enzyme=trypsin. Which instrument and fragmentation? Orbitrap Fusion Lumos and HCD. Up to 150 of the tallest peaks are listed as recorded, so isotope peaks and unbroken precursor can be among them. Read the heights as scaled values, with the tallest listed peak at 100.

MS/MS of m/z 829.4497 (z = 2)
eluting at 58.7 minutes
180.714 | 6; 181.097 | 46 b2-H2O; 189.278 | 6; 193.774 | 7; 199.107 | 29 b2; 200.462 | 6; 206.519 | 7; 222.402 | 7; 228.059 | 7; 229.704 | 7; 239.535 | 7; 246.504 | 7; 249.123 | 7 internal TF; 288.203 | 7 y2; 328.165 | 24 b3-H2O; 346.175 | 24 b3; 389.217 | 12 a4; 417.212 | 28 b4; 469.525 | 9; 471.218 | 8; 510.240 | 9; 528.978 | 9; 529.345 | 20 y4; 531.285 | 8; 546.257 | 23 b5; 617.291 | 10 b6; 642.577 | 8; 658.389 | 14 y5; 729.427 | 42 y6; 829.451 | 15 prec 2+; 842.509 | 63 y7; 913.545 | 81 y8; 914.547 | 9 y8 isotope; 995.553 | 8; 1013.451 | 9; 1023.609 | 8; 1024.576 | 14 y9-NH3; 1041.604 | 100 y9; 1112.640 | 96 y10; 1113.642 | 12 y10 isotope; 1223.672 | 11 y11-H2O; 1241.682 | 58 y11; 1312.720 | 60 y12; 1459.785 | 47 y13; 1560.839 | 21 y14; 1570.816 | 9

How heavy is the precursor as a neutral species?
Multiplying (m/z − 1.00728) by 2 gives a neutral mass of 1656.885 Da.

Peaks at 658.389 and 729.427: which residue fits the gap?
The difference is 71.038, which corresponds to alanine (A), residue mass 71.037.

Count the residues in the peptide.
15 residues in total.

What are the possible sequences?
PTFAEAQAIAEQIIR
Conf.: 0.99
Also possible: none close